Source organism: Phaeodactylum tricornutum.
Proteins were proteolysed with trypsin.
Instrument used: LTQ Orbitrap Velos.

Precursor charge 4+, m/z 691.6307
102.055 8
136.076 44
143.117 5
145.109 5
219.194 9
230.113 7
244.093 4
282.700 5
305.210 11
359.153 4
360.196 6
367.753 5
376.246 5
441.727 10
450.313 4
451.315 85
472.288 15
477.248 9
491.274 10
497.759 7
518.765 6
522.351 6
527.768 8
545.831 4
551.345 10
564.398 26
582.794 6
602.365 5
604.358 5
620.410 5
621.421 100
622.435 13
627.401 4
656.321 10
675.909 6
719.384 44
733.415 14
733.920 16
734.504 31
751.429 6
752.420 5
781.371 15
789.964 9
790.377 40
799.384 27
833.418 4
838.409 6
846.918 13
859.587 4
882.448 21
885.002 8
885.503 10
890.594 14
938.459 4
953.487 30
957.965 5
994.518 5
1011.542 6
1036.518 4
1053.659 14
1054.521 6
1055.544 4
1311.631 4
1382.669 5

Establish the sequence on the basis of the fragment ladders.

A precursor at m/z 691.6307 with charge 4+ means a neutral mass of 2762.494 Da.

Stepping through the y ions from the C-terminus, beginning from water plus a proton (19.018):
y1 451.315: +432.297 = K(+304.21)
y2 564.398: +113.083 = L/I
y3 621.421: +57.023 = G
y4 734.504: +113.083 = L/I
y(n) 890.594: +156.090 = a gap, perhaps R, or G + V
y(n) 1053.659: +163.065 = Y
Gap from the last y ion to MH+: 1709.84 = a gap that this step does not resolve

From the N-terminus, the b series, with one proton (1.007) as its origin:
b1 376.246: +375.239 = A with the terminal +304.21
b2 491.274: +115.028 = D
b3 604.358: +113.084 = L/I
b4 719.384: +115.026 = D
b5 882.448: +163.064 = Y
b6 953.487: +71.039 = A
b7 1054.521: +101.034 = T
b9 1311.631: +257.110 = a gap, perhaps A + W, or E + Q
b10 1382.669: +71.038 = A

Joining the ladders at b 1382.669 and y 1053.659: 328.18 = a gap that this step does not resolve

That gives (itraq8)-ADLDYAT[257.110 Da]A[328.18 Da]Y[156.090 Da]LGLK(itraq8); these steps do not settle the rest. Each L may be isoleucine.

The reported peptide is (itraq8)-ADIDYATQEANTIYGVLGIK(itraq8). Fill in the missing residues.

Gap 257.110 -> QE (257.101)
Gap 328.18 -> NTI (328.175)
Gap 156.090 -> GV (156.090)
The whole peptide comes to 2762.495 Da, against 2762.494 measured.

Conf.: 0.99
Explained peaks:
imm(E): 102.055
imm(Y): 136.076
int. TQ: 230.113
y2(2+): 282.700
whole tag: 305.210
int. TQE: 359.153
y4(2+): 367.753
b1: 376.246
y1: 451.315
b2: 491.274
y2: 564.398
b3: 604.358
y3: 621.421
b4: 719.384
y4: 734.504
b5: 882.448
y6: 890.594
b6: 953.487
b7-18: 1036.518
y7: 1053.659
b7: 1054.521
b9: 1311.631
b10: 1382.669